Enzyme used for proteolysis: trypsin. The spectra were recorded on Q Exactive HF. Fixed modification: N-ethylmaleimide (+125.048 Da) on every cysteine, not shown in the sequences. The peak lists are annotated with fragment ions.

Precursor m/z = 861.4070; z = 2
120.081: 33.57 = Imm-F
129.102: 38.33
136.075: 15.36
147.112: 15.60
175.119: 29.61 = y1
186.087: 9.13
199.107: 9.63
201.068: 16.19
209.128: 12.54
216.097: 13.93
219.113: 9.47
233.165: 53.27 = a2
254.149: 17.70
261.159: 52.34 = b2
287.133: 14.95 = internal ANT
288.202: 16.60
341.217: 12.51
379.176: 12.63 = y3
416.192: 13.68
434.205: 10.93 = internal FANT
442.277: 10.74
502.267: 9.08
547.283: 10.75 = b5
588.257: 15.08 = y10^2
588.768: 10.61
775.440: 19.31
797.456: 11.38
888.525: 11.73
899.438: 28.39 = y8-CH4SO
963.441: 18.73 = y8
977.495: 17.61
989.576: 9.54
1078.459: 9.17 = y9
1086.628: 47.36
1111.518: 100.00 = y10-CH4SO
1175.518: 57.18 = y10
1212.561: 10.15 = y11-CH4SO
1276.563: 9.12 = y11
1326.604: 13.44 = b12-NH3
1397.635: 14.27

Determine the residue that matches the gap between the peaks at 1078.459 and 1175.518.
Between the peaks lies a gap of 97.059, matching proline (P), for which the residue mass is 97.053.

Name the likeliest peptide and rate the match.
IFANTPDSGCVLGM[Oxidation]R
Estimated probability: 99%

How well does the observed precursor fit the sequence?
Theoretical m/z 861.4029; mass error +4.7 ppm.